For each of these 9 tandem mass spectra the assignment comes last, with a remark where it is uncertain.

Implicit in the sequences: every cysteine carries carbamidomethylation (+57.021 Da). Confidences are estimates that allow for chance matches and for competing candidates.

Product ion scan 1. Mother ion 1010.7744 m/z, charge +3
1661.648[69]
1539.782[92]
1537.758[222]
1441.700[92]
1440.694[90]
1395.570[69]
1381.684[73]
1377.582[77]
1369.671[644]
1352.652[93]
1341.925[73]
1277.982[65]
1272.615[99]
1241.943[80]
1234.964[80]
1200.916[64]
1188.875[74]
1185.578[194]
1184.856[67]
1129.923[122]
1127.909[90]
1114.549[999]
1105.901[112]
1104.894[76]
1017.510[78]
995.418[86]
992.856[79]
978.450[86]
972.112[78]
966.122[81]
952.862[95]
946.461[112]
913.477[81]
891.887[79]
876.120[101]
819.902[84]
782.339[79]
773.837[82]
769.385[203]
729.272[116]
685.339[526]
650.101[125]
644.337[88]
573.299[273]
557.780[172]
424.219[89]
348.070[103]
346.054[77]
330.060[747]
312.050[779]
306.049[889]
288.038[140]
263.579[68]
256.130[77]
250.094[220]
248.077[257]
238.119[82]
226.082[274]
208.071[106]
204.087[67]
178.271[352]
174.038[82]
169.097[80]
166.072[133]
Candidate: none found

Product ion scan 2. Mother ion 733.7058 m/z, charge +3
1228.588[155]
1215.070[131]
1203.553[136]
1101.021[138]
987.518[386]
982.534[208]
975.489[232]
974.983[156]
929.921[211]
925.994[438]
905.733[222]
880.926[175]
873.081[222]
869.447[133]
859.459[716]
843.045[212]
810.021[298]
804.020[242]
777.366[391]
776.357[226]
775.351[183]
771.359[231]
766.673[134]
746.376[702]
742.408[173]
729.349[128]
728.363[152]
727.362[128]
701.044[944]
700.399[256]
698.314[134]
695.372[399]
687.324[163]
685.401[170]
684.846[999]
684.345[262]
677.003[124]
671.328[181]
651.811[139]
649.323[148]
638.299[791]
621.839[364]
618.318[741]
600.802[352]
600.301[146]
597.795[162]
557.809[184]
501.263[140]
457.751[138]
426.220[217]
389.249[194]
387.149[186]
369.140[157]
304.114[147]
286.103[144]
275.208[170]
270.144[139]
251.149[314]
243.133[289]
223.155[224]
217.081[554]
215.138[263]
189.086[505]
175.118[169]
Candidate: HLIRNPS(+79.97)NSLQLQGGDITR (leaning); HLIRNPSNS(+79.97)LQLQGGDITR (doubtful)
Fragment ions, assuming the first: 701.044 precursor-H3PO4³⁺, 618.318 y6, 859.459 y8, 746.376 y7, 925.994 y17-H3PO4²⁺, 987.518 y9, 621.839 b11-H3PO4²⁺, 251.149 b2, 215.138 internal IT, 975.489 y17²⁺ isotope, 223.155 a2, 982.534 y18-H3PO4²⁺, 389.249 y3, 557.809 b10-H3PO4²⁺, 742.408 b13-H3PO4²⁺, 175.118 y1, 597.795 b10-H2O²⁺, 974.983 y17²⁺, 728.363 y7-H2O, 501.263 b9-H3PO4²⁺, 457.751 b8-H3PO4²⁺, 869.447 y16-H3PO4²⁺, 727.362 b12²⁺, 729.349 y7-NH3

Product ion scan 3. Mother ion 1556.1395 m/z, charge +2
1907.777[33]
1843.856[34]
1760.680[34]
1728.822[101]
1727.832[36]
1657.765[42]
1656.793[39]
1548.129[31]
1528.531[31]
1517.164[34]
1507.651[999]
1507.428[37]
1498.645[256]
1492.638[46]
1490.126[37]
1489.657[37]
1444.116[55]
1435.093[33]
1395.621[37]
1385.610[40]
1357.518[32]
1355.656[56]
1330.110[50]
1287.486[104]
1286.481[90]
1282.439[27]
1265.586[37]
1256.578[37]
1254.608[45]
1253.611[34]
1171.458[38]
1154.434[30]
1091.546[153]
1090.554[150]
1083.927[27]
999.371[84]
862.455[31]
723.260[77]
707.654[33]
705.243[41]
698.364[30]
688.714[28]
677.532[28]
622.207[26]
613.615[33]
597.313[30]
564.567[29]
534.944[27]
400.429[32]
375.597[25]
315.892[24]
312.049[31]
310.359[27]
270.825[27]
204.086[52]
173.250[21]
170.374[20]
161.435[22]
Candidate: unknown

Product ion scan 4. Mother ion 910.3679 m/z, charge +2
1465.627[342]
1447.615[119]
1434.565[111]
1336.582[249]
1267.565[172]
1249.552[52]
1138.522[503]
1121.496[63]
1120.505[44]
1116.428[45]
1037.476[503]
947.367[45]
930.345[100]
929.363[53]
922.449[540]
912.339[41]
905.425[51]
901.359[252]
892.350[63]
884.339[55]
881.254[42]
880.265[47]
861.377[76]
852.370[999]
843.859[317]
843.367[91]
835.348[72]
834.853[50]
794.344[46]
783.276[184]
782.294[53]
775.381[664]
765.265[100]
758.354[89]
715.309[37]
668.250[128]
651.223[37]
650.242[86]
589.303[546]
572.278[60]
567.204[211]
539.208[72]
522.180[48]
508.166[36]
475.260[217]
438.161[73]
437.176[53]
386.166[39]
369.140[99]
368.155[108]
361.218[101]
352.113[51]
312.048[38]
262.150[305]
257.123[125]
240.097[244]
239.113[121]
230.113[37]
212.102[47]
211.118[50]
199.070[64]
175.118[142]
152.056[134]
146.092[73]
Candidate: QQES(+79.97)ETDFWNNVSR (confident)
Mods: phosphorylation on S4; Chemical formula: C73H107N22O31P; Mass error: +0.1 ppm; Cleavages seen: 12 of 13
Fragment ions: 775.381 y6, 589.303 y5, 922.449 y7, 1037.476 y8, 1138.522 y9, 1465.627 y12-H3PO4, 262.150 y2, 901.359 precursor-H2O²⁺, 1336.582 y11-H3PO4, 240.097 b2-NH3, 475.260 y4, 1267.565 y10, 175.118 y1, 257.123 b2, 239.113 b2-H2O, 1434.565 y11, 368.155 b3-H2O, 361.218 y3, 369.140 b3-NH3, 758.354 y6-NH3, 861.377 precursor-H3PO4²⁺, 1121.496 y9-NH3, 572.278 y5-NH3, 1249.552 y10-H2O, 905.425 y7-NH3, 880.265 b7-H2O, 947.367 b8-H3PO4, 1120.505 y9-H2O, 881.254 b7-NH3, 386.166 b3

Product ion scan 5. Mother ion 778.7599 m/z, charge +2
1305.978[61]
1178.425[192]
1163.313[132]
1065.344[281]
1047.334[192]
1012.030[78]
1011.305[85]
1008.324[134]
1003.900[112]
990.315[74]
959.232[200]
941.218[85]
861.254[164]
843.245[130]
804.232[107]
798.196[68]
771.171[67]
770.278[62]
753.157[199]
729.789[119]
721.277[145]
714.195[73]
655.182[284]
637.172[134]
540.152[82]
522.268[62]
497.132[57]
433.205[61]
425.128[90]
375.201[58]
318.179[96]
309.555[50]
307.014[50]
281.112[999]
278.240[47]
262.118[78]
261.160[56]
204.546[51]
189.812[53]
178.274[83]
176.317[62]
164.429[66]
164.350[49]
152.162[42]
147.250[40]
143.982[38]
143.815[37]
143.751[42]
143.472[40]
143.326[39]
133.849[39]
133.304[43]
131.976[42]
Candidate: EES(+79.97)DDDMGFGLFD (confident)
Mods: phosphorylation on S3; Chemical formula: C62H86N13O30PS; Mass error: -0.6 ppm; Cleavages seen: 4 of 12
Fragment ions: 281.112 y2, 1065.344 b10-H3PO4, 959.232 b8, 753.157 b6-H2O, 1178.425 b11-H3PO4, 861.254 b8-H3PO4, 1008.324 b9-H3PO4, 1163.313 b10, 729.789 precursor-H3PO4²⁺, 804.232 b7-H3PO4, 318.179 internal FGL, 941.218 b8-H2O, 262.118 internal GFG, 771.171 b6, 770.278 precursor-NH3²⁺, 433.205 y4-H2O, 375.201 internal GFGL, 261.160 internal LF

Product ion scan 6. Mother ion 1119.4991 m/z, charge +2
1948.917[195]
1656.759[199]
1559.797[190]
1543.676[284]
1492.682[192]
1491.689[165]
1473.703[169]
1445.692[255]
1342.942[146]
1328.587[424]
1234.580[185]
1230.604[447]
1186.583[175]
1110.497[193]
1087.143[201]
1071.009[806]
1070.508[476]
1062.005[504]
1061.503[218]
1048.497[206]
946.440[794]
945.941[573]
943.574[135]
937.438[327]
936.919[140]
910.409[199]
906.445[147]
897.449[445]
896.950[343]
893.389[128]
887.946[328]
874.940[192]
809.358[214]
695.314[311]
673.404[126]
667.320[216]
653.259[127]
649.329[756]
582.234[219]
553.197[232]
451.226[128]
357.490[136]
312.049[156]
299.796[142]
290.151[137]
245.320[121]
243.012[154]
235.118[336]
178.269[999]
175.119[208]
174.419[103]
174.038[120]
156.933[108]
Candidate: MTDPHLNTPQVSTS(+79.97)PTFER (fairly confident); MTDPHLNTPQVS(+79.97)TSPTFER (doubtful)
Mods: phosphorylation on S14; Chemical formula: C92H145N26O35PS; Mass error: +0.6 ppm; Cleavages seen: 9 of 18
Fragment ions, assuming the first: 1071.009 precursor-H3PO4²⁺ isotope, 946.440 y16²⁺ isotope, 649.329 y5, 945.941 y16²⁺, 1070.508 precursor-H3PO4²⁺, 1230.604 y11-H3PO4, 897.449 y16-H3PO4²⁺ isotope, 1328.587 y11, 896.950 y16-H3PO4²⁺, 235.118 internal PH, 695.314 b6, 1543.676 y13, 1445.692 y13-H3PO4, 582.234 b5, 667.320 a6, 809.358 b7, 175.119 y1, 910.409 b8, 1656.759 y14, 1110.497 precursor-H2O²⁺, 1492.682 b14-H3PO4 isotope, 1234.580 b11, 1491.689 b14-H3PO4, 893.389 b8-NH3, 451.226 y3

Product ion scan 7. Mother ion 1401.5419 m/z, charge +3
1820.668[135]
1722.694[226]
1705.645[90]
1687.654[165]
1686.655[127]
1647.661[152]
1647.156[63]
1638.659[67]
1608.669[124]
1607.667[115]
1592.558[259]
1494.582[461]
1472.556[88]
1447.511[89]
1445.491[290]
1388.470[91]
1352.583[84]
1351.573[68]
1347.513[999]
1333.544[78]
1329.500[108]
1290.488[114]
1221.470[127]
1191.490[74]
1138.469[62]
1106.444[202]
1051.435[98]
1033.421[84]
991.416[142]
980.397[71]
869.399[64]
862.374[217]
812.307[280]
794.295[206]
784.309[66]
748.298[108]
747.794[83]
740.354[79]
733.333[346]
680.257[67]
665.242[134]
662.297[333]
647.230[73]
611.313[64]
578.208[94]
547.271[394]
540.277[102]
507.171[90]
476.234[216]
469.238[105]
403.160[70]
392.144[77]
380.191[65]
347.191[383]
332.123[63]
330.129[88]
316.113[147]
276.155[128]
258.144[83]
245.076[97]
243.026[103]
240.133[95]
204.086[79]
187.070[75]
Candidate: ADEFDSFPAASAAAAEEEEDDDVDLFGS(+79.97)DDEEADAEAEK (confident)
Mods: phosphorylation on S28; Chemical formula: C171H245N40O82P; Mass error: +1.7 ppm; Cleavages seen: 24 of 38
Fragment ions: 1347.513 y13-H3PO4, 1494.582 y14-H3PO4, 547.271 y5, 347.191 y3, 733.333 y7, 662.297 y6, 1445.491 y13, 812.307 b7, 1592.558 y14, 1722.694 y16-H3PO4, 862.374 y8, 476.234 y4, 794.295 b7-H2O, 1106.444 y10, 1647.661 y32-H3PO4²⁺ isotope, 316.113 b3, 991.416 y9, 1820.668 y16, 665.242 b6, 276.155 y2, 1221.470 y11, 1608.669 y15-H3PO4 isotope, 1607.667 y15-H3PO4, 1290.488 y12-H3PO4, 748.298 y14-H3PO4²⁺ isotope, 469.238 internal PAASAA, 1051.435 b10, 245.076 internal DE, 240.133 internal PAA, 578.208 b5, 1388.470 y12, 1705.645 y15, 507.171 internal DEFD, 330.129 internal AEE, 1033.421 b10-H2O, 1352.583 b14 isotope, 747.794 y14-H3PO4²⁺, 258.144 y2-H2O, 392.144 internal DEF, 187.070 b2, 1191.490 b12-H2O, 647.230 b6-H2O, 980.397 b9, 1351.573 b14, 784.309 a7, 1647.156 y32-H3PO4²⁺, 1138.469 b11

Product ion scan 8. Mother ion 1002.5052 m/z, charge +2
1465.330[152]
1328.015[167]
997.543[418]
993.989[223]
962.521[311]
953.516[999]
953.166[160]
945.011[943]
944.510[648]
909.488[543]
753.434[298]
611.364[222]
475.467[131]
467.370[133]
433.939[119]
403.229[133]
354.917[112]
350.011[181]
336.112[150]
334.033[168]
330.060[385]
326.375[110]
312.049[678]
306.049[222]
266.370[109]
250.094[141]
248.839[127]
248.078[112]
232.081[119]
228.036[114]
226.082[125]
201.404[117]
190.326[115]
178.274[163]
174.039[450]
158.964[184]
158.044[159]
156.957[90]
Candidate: unassigned

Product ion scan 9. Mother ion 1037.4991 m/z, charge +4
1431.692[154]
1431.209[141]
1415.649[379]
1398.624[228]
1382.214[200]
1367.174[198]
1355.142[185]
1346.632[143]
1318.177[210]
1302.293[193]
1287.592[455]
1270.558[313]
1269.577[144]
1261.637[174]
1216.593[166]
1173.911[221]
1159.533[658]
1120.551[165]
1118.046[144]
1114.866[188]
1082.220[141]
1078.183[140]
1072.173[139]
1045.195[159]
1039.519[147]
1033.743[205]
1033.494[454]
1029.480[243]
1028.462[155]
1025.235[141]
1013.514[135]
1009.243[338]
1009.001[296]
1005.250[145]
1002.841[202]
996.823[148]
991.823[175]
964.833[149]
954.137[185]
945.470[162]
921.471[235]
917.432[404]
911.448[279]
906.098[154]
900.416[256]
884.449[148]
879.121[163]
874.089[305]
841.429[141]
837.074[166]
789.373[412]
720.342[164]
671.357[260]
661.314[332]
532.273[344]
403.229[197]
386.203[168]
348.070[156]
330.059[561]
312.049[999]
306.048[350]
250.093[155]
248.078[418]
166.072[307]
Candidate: unidentified

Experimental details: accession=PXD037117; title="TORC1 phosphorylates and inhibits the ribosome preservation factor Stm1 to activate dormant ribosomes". Species in the dataset: Saccharomyces cerevisiae and Homo sapiens. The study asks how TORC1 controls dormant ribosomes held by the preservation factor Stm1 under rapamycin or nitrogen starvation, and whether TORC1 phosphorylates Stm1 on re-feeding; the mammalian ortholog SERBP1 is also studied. These spectra were measured on Orbitrap Fusion Lumos.